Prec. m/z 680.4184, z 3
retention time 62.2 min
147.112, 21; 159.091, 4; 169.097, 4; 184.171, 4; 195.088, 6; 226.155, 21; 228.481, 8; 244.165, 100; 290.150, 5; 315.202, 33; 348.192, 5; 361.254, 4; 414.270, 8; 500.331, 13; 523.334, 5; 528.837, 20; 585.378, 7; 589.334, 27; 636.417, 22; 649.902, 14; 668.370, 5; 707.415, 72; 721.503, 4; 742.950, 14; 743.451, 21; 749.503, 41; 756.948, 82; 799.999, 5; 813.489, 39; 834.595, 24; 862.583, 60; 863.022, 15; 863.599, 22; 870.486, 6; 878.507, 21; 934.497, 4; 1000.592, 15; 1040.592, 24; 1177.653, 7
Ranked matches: {"VRAPVLLIHGLEDVIVAPK": "99%"}
Monoisotopic mass: 2038.2303 Da
Matched intensity: 83%
Backbone bonds with an ion: 14 of 18
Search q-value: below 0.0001
Source protein: Acylamino-acid-releasing enzyme (CCNA_03839, A0A0H3CEH6)
Protein positions: 599-617
Order taken from the database: V1-V5
Interpreted peaks: y1 (147.11), y2 (244.17), y3 (315.20), y4 (414.27), y8 (870.49), y10 (1040.59), y11 (1177.65), y11^2 (589.33), b5 (523.33), b6 (636.42), b7 (749.50), b8 (862.58), b9^2 (500.33), b10^2 (528.84), b11^2 (585.38), b12^2 (649.90), b13^2 (707.42), b14^2 (756.95), b15^2 (813.49), b16^2 (863.02), y2-H2O (226.16), a7 (721.50), a8 (834.60), int. AP (169.10), int. HG (195.09)

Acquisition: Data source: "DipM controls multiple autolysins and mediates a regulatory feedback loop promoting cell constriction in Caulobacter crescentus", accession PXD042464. Sampled organism(s): Caulobacter vibrioides. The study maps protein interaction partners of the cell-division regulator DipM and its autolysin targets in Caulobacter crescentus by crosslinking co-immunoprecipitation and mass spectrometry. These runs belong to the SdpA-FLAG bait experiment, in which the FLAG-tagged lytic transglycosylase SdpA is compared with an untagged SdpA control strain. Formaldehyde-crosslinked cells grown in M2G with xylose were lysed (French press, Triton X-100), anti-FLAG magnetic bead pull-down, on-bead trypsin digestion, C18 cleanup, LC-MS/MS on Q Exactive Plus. Sample details: strain: NA1000 derivative; material: cells; extract: anti-FLAG co-immunoprecipitation after formaldehyde crosslinking. Enzyme: trypsin. The spectra come from Q Exactive Plus, and fragmentation was by HCD.